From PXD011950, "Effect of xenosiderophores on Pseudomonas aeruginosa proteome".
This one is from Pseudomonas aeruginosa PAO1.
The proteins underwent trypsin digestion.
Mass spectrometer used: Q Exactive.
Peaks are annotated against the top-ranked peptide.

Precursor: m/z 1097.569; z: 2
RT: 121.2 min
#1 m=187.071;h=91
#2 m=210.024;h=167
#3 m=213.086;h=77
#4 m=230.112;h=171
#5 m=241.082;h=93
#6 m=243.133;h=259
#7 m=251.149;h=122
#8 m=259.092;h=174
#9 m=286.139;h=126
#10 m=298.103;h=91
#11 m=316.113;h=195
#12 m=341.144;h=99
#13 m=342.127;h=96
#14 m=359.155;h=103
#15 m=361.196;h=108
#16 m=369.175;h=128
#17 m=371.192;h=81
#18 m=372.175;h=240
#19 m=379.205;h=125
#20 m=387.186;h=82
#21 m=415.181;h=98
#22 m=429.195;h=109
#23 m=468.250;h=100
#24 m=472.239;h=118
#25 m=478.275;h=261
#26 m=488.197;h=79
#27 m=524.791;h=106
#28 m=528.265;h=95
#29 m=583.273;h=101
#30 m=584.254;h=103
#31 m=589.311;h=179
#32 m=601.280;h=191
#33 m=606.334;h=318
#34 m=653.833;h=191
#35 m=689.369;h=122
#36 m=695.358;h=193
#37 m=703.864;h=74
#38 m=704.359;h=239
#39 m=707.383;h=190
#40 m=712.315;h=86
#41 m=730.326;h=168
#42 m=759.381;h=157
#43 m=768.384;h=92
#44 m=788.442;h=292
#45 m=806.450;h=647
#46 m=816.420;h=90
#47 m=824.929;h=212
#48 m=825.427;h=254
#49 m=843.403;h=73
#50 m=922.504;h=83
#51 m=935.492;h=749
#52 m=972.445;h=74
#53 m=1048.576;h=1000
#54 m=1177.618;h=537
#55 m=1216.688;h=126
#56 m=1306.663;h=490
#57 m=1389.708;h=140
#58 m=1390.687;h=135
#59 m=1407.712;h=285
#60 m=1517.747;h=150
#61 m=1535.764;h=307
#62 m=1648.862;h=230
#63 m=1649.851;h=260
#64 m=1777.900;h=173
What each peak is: b2 at 251.15, b3 at 379.21, b4 at 478.28, b5 at 606.33, b6 at 707.38, b7 at 806.45, b8 at 935.49, b9 at 1048.58, b9++ at 524.79, b10 at 1177.62, b10++ at 589.31, b11 at 1306.66, b11++ at 653.83, b12 at 1407.71, b12++ at 704.36, b13 at 1535.76, b13++ at 768.38, b14 at 1648.86, b14++ at 824.93, b15 at 1777.90, y5-H2O at 528.27, b3-H2O at 361.20, b6-H2O at 689.37, b7-H2O at 788.44, b12-H2O at 1389.71, b12-NH3 at 1390.69, b12-H2O++ at 695.36, b13-H2O at 1517.75, b13-H2O++ at 759.38, b14-NH3++ at 816.42, internal-EG at 187.07, internal-QT at 230.11, internal-EE-H2O at 241.08, internal-EI at 243.13, internal-EE at 259.09, internal-EGV at 286.14, internal-EEG-H2O at 298.10, internal-EEG at 316.11, internal-ETQ-H2O at 341.14, internal-ETQ at 359.16, internal-QLE at 371.19, internal-EIE at 372.18, internal-EEGV at 415.18, internal-LEEG at 429.20, internal-ETQL at 472.24, internal-EETQ at 488.20, b14++ iso1 at 825.43
ID: HLQVQTVEIEETQLEEGVL (99%)
PTMs: none
Chemical formula: C95H156N24O35
Protein match: Pyochelin synthetase PchE (pchE, G3XCV2)